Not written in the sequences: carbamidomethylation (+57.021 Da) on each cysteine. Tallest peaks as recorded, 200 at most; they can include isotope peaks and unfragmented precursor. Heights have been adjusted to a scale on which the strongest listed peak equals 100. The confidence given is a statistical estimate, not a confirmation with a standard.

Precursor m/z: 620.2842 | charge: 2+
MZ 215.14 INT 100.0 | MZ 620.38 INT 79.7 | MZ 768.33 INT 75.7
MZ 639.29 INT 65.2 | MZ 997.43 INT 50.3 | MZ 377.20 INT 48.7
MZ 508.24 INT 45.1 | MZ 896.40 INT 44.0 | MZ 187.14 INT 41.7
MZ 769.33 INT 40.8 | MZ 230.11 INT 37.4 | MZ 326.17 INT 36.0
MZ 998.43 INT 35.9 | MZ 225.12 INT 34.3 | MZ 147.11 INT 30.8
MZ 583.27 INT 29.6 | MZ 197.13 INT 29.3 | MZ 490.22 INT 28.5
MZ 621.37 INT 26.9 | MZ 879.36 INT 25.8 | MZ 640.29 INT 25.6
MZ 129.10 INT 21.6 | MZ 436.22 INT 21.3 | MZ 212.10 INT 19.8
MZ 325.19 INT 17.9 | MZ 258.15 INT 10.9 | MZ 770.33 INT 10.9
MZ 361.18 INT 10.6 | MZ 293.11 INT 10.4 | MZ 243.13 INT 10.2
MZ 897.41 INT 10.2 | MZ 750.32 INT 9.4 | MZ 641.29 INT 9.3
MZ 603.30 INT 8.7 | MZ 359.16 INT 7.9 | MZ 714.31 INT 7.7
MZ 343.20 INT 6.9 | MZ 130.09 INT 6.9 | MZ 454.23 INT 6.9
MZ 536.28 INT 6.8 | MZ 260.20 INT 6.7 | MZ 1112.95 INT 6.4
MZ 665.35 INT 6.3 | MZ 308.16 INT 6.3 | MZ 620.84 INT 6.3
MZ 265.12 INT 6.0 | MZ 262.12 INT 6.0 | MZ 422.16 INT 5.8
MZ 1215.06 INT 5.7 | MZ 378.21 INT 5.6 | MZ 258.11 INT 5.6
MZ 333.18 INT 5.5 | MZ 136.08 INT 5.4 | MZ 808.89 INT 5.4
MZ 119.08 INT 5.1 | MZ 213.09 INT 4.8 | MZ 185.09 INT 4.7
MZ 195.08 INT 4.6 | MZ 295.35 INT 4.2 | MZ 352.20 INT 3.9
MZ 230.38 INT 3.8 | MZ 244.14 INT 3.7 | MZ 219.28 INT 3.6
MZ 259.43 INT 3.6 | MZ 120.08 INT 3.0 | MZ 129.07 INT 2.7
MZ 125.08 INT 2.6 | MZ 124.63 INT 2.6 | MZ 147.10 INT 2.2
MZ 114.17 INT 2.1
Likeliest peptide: Q(deam)LTQEMMTEK (prob. 99%)
Chemical formula: C50H86N12O20S2 | Theoretical neutral mass: 1238.5523 Da | Backbone bonds with an ion: 7 of 9 | Organism: Homo sapiens | Measured neutral mass: 1238.554 Da | Residues the ladder does not order: Q1-L2, T8-E9
Ions assigned:
mz,ion
129.10,y1-H2O
130.09,y1-NH3
147.11,y1
212.10,internal TQ-H2O
215.14,a2
225.12,b2-H2O
230.11,internal TQ
243.13,b2
244.14,b2 iso1
258.11,internal QE
258.15,y2-H2O
325.19,internal LTQ-H2O
326.17,b3-H2O
343.20,internal LTQ
359.16,internal TQE
377.20,y3
378.21,y3 iso1
454.23,b4-H2O
490.22,y8-H2O^2
508.24,y4
583.27,b5-H2O
639.29,y5
640.29,y5 iso1
641.29,y5 iso2
714.31,b6-H2O
750.32,y6-H2O
768.33,y6
769.33,y6 iso1
770.33,y6 iso2
879.36,y7-NH3
896.40,y7
997.43,y8
998.43,y8 iso1

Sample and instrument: organism=Homo sapiens. Proteins were proteolysed with trypsin. Fragmentation type: HCD.